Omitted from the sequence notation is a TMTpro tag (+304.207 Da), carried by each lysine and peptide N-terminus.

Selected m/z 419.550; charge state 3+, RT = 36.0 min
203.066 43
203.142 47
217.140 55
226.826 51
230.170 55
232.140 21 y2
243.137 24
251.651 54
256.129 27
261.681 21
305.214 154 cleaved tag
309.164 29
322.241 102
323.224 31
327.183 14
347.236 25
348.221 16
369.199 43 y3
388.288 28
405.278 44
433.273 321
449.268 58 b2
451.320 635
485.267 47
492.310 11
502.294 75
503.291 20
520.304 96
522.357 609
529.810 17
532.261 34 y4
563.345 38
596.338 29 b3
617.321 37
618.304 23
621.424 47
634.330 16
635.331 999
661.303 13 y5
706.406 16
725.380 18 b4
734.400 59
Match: SGFQ(deam)YHGR (0.75); else anything else (0.25)

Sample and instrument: The proteins had been digested by trypsin. The data come from Orbitrap Fusion Lumos.